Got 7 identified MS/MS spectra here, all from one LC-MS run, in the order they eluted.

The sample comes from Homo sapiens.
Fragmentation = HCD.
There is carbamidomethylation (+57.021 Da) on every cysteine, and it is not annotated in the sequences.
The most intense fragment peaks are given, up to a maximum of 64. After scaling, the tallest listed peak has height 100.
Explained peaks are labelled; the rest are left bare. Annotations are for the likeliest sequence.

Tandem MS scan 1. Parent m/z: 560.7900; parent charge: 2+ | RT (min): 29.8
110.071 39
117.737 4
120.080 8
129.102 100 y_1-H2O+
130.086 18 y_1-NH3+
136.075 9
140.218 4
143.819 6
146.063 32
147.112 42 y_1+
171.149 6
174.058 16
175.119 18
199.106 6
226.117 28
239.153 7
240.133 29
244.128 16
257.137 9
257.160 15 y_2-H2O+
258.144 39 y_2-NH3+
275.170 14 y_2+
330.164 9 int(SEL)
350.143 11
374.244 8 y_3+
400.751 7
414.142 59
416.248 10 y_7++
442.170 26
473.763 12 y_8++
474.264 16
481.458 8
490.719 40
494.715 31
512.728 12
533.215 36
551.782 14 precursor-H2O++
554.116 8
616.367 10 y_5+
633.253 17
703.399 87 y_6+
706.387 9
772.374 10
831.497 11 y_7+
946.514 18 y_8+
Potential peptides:
#1 [Carbamyl]-MDKSELVQK, high
Error: +5.4 ppm

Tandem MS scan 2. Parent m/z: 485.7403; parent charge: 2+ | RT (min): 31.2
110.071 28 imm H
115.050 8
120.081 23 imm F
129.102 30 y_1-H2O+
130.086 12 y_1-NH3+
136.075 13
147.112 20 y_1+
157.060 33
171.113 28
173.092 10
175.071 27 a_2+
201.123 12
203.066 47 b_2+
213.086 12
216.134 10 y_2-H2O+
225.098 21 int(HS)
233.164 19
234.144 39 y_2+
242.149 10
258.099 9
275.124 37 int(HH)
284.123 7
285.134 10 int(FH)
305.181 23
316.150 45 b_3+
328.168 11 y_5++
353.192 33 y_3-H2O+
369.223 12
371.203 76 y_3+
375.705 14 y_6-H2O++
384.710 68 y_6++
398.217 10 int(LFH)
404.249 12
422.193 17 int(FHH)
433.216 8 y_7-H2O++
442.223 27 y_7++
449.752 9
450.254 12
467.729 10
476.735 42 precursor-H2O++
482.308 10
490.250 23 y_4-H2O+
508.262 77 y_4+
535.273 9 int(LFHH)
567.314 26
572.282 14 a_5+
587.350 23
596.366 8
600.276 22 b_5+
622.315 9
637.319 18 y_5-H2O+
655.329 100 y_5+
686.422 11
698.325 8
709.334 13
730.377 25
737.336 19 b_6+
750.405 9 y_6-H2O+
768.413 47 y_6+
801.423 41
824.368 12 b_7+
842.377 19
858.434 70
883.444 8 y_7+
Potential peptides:
#1 SDLFHHSK, very high
Error: -0.8 ppm

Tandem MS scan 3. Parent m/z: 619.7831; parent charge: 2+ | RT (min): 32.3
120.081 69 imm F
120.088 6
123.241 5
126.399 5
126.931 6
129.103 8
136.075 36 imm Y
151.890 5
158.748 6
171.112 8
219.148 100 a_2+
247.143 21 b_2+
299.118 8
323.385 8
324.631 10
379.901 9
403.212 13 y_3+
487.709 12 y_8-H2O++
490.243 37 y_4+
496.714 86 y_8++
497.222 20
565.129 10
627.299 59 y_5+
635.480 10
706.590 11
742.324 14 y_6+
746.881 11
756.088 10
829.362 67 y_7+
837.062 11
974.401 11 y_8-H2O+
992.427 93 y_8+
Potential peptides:
#1 FVYSDHSPMR, very high
Error: -2.7 ppm

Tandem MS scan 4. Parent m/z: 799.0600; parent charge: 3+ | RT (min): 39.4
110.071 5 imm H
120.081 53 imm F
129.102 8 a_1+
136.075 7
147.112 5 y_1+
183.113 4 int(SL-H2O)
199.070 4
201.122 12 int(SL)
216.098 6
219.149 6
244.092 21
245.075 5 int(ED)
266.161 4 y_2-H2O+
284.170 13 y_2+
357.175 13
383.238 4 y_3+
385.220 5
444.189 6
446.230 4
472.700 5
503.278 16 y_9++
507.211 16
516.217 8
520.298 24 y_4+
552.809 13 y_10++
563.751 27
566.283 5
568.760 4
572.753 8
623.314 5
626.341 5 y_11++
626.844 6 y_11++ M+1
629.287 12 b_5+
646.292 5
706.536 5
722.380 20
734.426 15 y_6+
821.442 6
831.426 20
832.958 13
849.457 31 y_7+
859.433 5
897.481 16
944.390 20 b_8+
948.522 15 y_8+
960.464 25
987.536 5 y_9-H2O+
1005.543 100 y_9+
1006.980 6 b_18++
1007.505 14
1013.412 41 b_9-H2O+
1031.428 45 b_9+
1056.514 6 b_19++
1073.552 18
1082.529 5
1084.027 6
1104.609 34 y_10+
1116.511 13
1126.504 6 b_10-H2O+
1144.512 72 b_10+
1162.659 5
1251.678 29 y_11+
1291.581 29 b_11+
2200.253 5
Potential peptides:
#1 [Carbamyl]-LEVEDEEGSLFVGVDTIHVHK, very high
Error: -5.1 ppm

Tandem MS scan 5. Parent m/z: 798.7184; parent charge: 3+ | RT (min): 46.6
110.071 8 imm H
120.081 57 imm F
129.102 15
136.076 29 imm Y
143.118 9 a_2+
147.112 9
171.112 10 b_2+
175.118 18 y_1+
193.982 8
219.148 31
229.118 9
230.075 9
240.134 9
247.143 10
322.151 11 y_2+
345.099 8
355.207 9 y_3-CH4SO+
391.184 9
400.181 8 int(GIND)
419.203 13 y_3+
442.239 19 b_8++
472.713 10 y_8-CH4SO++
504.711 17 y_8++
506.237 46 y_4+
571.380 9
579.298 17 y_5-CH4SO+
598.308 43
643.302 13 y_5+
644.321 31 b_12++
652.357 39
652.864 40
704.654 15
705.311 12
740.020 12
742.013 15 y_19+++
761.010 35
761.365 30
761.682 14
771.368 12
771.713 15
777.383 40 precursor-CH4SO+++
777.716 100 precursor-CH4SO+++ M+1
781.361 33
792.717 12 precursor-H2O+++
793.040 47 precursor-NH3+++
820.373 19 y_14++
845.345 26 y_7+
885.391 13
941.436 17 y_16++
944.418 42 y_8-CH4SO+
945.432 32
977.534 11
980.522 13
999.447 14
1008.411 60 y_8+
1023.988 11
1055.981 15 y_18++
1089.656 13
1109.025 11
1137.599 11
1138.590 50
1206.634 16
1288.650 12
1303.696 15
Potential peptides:
#1 IGINDLEKEGAFVYSDHSPM[Oxidation]R, very high
Error: +0.5 ppm

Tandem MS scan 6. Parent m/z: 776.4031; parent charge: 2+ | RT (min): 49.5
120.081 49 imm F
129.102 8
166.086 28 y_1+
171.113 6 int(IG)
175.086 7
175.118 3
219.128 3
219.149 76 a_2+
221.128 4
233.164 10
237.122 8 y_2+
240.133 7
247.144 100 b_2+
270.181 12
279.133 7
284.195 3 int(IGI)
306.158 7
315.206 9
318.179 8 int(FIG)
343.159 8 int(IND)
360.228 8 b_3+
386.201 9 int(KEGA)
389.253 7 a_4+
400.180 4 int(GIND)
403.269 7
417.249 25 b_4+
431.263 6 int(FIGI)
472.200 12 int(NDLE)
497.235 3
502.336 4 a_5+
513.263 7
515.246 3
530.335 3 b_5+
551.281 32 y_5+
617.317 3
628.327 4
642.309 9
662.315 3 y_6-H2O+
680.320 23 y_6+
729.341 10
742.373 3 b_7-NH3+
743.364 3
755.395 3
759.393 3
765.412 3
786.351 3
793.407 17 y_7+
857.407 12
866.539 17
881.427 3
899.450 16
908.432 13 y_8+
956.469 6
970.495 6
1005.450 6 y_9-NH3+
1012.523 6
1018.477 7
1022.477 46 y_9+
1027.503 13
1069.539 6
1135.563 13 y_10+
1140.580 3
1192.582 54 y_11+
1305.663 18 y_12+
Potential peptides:
#1 VFIGINDLEKEGAF, very high
Error: -4.1 ppm

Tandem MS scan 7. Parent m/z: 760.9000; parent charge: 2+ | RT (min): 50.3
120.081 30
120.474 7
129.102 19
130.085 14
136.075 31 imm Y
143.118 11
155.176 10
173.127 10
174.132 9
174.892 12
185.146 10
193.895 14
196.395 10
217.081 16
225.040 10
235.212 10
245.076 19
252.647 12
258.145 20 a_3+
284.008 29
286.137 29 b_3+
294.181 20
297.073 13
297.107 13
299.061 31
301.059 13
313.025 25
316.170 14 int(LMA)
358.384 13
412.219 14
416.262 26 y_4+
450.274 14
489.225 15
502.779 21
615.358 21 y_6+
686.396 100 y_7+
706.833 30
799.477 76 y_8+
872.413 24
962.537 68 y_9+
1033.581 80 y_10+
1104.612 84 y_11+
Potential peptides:
#1 N[Deamidated]GLMAAYLAQAGLAR, very high
Error: +2.5 ppm